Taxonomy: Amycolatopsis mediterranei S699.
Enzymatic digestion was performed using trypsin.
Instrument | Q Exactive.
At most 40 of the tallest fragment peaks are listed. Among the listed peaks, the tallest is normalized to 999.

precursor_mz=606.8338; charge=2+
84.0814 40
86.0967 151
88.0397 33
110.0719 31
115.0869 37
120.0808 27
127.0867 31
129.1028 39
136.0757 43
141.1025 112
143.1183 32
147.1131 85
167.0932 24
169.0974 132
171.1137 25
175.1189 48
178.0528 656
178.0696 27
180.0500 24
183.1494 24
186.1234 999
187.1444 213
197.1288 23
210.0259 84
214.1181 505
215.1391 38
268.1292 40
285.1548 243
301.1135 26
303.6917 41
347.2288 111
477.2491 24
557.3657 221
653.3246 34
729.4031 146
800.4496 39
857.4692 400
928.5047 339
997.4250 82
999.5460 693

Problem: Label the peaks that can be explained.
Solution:
y1 +K	147.1131
y3 +SL	347.2288
y5 +PI	557.3657
y6 +D[Carbamidomethyl]	729.4031
y7 +A	800.4496
y8 +G	857.4692
y9 +A	928.5047
y10 +A	999.5460
b2 +NV	214.1181
b3 +A	285.1548
y1-H2O	129.1028
b3-NH3	268.1292
a2	186.1234
internal VA-CO	143.1183
internal VA	171.1137
internal GAD[Carbamidomethyl]	301.1135
imm K-NH3	84.0814
imm L/I	86.0967

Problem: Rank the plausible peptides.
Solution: NVAAGAD[Carbamidomethyl]PISLK
Estimated confidence: 90%

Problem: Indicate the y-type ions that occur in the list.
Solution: y1, y3, y5, y6, y7, y8, y9 and y10.

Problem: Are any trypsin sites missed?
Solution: None.

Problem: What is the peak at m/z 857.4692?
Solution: m/z 857.4692: y8, the last 8 residues (GADPISLK), charge 1+.